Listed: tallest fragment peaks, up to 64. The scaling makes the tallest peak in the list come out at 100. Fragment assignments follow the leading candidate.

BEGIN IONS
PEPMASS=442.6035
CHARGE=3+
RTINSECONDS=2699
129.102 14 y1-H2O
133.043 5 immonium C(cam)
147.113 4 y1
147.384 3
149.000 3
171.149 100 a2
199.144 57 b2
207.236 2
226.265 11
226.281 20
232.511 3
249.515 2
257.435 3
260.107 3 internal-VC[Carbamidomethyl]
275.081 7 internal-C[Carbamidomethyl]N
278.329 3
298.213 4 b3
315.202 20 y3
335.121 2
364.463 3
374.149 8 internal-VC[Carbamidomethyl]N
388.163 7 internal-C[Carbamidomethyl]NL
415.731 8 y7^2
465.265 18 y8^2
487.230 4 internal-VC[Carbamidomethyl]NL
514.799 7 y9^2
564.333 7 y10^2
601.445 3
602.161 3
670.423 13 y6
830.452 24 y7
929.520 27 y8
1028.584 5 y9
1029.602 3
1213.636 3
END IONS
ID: VVVVVC[Carbamidomethyl]NLKPAK
How sure: near certain, 99%
Formula: C60H108N16O15S
Bonds covered: 7 of 11
Neutral mass: 1324.789 Da
Order not fixed by the main ion series: N7-K9, P10-A11

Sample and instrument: Species in the dataset: Synechocystis sp. PCC 6803 and Chlamydomonas reinhardtii. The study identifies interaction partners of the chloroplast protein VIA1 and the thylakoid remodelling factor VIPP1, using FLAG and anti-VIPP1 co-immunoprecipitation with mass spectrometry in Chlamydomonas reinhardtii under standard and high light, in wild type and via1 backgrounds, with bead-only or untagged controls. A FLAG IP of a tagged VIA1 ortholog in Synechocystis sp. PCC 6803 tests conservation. Sample conditions: extract: co-immunoprecipitation eluate, in-gel trypsin digest. Proteolytic enzyme: trypsin. Frag. method: HCD.